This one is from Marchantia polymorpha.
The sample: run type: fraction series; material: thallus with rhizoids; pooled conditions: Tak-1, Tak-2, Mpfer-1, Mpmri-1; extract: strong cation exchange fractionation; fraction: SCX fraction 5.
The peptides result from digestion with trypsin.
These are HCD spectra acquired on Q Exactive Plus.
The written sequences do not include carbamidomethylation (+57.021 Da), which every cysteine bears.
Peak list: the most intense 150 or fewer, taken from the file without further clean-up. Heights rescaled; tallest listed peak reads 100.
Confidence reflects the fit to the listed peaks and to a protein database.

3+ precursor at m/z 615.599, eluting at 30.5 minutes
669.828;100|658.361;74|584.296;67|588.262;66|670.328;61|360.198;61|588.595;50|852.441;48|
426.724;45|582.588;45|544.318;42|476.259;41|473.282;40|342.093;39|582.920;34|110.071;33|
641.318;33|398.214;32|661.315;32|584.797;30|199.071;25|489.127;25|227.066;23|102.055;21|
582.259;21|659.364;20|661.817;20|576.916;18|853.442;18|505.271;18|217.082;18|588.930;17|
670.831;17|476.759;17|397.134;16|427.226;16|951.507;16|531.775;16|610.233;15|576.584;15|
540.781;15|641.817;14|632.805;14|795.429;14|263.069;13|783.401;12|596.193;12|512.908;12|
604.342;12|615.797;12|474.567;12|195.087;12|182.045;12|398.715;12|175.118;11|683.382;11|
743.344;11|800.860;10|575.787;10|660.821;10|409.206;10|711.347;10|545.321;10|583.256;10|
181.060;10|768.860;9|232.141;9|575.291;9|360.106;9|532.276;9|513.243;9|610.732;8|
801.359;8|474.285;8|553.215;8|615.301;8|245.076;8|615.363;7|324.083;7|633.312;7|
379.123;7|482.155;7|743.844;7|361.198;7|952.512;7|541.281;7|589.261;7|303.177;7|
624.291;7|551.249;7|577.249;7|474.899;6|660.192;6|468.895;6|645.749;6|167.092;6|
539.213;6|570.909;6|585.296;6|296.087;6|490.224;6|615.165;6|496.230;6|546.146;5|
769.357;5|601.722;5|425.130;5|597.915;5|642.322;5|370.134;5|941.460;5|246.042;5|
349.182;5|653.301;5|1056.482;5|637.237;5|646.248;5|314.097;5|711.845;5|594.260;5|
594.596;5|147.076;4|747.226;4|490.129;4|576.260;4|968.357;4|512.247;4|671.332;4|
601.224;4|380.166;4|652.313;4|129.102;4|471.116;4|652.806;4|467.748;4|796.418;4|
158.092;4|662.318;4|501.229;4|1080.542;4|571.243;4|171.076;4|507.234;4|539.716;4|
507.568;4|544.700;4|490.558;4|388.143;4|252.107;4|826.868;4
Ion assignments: 175.118 (y1), 232.141 (y2), 303.177 (y3), 360.198 (y4), 473.282 (y5), 544.318 (y6), 658.361 (y7), 398.214 (y8^2), 852.441 (y9), 426.724 (y9^2), 951.507 (y10), 476.259 (y10^2), 1080.542 (y11), 540.781 (y11^2), 584.296 (y12^2), 641.318 (y13^2), 669.828 (y14^2), 743.344 (y15^2), 800.860 (y16^2), 245.076 (b2), 360.106 (b3), 158.092 (y1-NH3), 467.748 (y10-NH3^2), 531.775 (y11-H2O^2), 575.291 (y12-H2O^2), 575.787 (y12-NH3^2), 632.805 (y13-NH3^2), 660.821 (y14-H2O^2), 661.315 (y14-NH3^2), 711.347 (y15-CH4SO^2), 768.860 (y16-CH4SO^2), 227.066 (b2-H2O), 342.093 (b3-H2O), 489.127 (b4-H2O), 546.146 (b5-H2O), 660.192 (b6-H2O), 747.226 (b7-H2O), 102.055 (a1), 217.082 (a2), 167.092 (int(GH-CO)), 195.087 (int(GH)), 252.107 (int(HN)), 263.069 (int(DM[Oxidation])), 380.166 (int(GHNA)), 388.143 (int(GNSE)), 110.071 (imm(H)), 361.198 (y4 M+1), 398.715 (y8^2 M+1), 427.226 (y9^2 M+1), 474.285 (y5 M+1), 476.759 (y10^2 M+1), 490.129 (b4-H2O M+1), 532.276 (y11-H2O^2 M+1), 541.281 (y11^2 M+1), 545.321 (y6 M+1), 584.797 (y12^2 M+1), 585.296 (y12^2 M+2), 633.312 (y13-NH3^2 M+1), 641.817 (y13^2 M+1), 642.322 (y13^2 M+2), 659.364 (y7 M+1), 661.817 (y14-NH3^2 M+1), 662.318 (y14-NH3^2 M+2), 670.328 (y14^2 M+1), 670.831 (y14^2 M+2), 671.332 (y14^2 M+3), 711.845 (y15-CH4SO^2 M+1), 743.844 (y15^2 M+1), 769.357 (y16-CH4SO^2 M+1), 801.359 (y16^2 M+1), 853.442 (y9 M+1), 952.512 (y10 M+1)
Proposed peptide: EDDM[Oxidation]GNSEVGHNALGAGR
Match probability: 99%
Modifications: oxidation on M4 | Formula: C71H113N25O31S | Theoretical neutral mass: 1843.7755 Da | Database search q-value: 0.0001 | Neutral mass: 1843.775 Da | Order not shown by the fragments: E1-D2